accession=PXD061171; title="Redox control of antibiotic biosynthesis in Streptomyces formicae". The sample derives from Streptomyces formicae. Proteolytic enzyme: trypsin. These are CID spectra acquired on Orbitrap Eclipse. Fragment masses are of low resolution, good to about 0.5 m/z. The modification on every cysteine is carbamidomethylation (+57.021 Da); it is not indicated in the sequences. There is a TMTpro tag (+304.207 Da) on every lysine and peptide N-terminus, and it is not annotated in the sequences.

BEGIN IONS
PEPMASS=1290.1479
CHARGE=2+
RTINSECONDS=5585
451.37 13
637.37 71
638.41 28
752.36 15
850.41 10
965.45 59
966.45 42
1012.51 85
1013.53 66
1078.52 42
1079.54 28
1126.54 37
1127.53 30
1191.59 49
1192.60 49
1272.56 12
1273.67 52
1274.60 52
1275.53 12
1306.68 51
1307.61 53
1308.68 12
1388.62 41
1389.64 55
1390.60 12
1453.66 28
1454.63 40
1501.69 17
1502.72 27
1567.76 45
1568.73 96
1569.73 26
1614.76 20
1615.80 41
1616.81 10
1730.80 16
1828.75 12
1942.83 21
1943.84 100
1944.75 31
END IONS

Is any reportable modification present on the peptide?
Modifications to report: none.

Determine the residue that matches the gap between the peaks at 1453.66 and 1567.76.
The residue mass of asparagine (N) is 114.04, which matches the gap of 114.10.

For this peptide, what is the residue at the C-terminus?
The residue is lysine (K).

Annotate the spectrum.
451.37 is y(1) +K, 637.37 is y(3) +GE, 752.36 is y(4) +D, 1012.51 is y(6) +PY, 1126.54 is y(7) +N, 1273.67 is y(8) +F, 1388.62 is y(9) +D, 1501.69 is y(10) +I, 1614.76 is y(11) +I, 850.41 is b(6), 965.45 is b(7) +D, 1078.52 is b(8) +I, 1191.59 is b(9) +I, 1306.68 is b(10) +D, 1453.66 is b(11) +F, 1567.76 is b(12) +N, 1942.83 is b(15) +PYD, 638.41 is y(3) M+1, 966.45 is b(7) M+1, 1013.53 is y(6) M+1, 1079.54 is b(8) M+1, 1127.53 is y(7) M+1

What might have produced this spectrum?
AGSGSWDIIDFNPYDGEK
Probability: 99%
Lower-ranked matches: none in contention

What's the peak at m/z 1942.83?
Peak m/z 1942.83 -> b(15): the first 15 residues (AGSGSWDIIDFNPYD), charge 1+.